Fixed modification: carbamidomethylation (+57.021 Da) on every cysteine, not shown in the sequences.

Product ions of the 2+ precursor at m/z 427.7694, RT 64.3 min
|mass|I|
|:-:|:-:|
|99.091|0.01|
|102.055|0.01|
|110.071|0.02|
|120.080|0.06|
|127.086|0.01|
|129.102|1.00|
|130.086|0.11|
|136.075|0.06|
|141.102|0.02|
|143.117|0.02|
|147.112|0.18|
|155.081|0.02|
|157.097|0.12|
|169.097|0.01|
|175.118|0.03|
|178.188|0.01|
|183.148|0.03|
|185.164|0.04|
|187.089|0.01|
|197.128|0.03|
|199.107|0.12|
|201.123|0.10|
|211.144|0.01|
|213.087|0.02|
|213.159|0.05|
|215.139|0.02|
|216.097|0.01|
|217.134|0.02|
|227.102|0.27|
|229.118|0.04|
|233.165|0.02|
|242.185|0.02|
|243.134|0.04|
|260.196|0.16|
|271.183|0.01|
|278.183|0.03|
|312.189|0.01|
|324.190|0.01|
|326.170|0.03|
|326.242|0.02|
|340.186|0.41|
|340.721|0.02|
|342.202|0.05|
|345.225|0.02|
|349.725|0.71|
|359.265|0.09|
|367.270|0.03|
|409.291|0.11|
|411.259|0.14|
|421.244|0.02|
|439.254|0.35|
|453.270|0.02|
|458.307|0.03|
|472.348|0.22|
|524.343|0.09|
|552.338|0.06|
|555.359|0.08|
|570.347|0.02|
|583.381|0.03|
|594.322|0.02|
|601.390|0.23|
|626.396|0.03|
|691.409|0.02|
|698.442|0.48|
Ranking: {"GVPELVLK": "99%"}
Formula: C40H71N9O11
Precursor error: -3.6 ppm
Intensity explained: 80%
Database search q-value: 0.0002
Taxon: Homo sapiens
Peak assignments:
| m/z | ion |
|---|---|
| 102.055 | imm. E |
| 129.102 | a2 |
| 130.086 | y1-NH3 |
| 147.112 | y1 |
| 157.097 | b2 |
| 185.164 | internal LV-CO |
| 197.128 | internal VP |
| 199.107 | internal PE-CO |
| 213.159 | internal LV |
| 215.139 | internal EL-CO |
| 227.102 | internal PE |
| 242.185 | y2-H2O |
| 243.134 | internal EL |
| 260.196 | y2 |
| 324.190 | internal ELV-H2O |
| 326.170 | internal VPE |
| 326.242 | internal LVL |
| 340.186 | internal PEL |
| 340.721 | y6-H2O++ |
| 342.202 | internal ELV |
| 349.725 | y6++ |
| 359.265 | y3 |
| 439.254 | internal VPEL |
| 472.348 | y4 |
| 552.338 | internal PELVL |
| 583.381 | y5-H2O |
| 601.390 | y5 |
| 698.442 | y6 |
Another precursor seems to contribute: DLAPIGIR (2+, m/z 427.76): y1 175.118, b2 229.118, y3 345.225, y4 458.307, y5 555.359, y6 626.396

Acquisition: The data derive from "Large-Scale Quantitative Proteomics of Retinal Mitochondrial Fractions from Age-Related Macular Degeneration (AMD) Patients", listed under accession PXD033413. Organism(s): Homo sapiens. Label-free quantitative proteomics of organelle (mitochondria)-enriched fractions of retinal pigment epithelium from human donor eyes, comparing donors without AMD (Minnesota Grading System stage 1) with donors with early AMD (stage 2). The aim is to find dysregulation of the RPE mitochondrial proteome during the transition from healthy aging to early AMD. Sample details: material: retinal pigment epithelium, organelle-enriched fraction; clinical group: early AMD (Minnesota Grading System stage 2). Proteins were digested with trypsin. Acquisition instrument: Orbitrap Fusion Lumos.